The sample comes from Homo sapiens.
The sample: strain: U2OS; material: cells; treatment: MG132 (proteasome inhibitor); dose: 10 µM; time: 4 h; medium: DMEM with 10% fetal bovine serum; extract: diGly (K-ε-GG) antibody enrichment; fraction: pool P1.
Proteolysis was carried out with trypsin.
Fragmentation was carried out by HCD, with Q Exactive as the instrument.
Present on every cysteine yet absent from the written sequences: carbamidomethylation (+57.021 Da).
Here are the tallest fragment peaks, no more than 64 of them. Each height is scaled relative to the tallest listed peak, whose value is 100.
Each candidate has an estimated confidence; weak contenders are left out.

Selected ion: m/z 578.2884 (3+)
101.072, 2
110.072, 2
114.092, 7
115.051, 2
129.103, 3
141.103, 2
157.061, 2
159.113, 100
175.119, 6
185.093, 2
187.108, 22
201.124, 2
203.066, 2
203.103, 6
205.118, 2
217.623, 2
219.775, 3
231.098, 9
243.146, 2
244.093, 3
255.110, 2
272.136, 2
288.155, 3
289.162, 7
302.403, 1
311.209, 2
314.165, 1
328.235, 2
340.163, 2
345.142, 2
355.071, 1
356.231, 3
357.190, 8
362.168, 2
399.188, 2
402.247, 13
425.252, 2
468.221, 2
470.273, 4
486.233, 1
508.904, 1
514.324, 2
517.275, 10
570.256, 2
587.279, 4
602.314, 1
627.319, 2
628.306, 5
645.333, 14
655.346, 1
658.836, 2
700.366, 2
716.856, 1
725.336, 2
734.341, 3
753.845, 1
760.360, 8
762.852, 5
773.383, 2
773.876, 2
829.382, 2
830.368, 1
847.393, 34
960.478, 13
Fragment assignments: 175.119 -> y1 +R, 289.162 -> y2 +N, 402.247 -> y3 +L, 517.275 -> y4 +D, 645.333 -> y5 +Q, 760.360 -> y6 +D, 847.393 -> y7 +S, 960.478 -> y8 +I, 658.836 -> y10++ +NK[GG], 773.876 -> y12++ +TE, 187.108 -> b2 +SV, 288.155 -> b3 +T, 773.383 -> b6 +ENK[GG], 272.136 -> y2-NH3, 627.319 -> y5-H2O, 628.306 -> y5-NH3, 314.165 -> y5-H2O++, 829.382 -> y7-H2O, 830.368 -> y7-NH3, 399.188 -> b4-H2O, 159.113 -> a2, 201.124 -> internal VT, 203.066 -> internal SD, 203.103 -> internal TE-CO, 231.098 -> internal TE, 244.093 -> internal EN, 328.235 -> internal K[GG]I-CO, 345.142 -> internal TEN, 356.231 -> internal K[GG]I, 357.190 -> internal NK[GG], 468.221 -> internal ENK[GG]-H2O, 470.273 -> internal NK[GG]I, 486.233 -> internal ENK[GG], 587.279 -> internal TENK[GG], 101.072 -> imm Q
Best hit: SVTENK[GG]ISDQDLNR (0.99)
Theoretical neutral mass: 1731.8388 Da | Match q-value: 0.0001 | Protein: Ribonucleases P/MRP protein subunit POP1 (POP1, Q99575) | Species: Homo sapiens | Observed mass: 1731.843 Da | Residues whose order the peaks leave open: S1-V2, N5-K6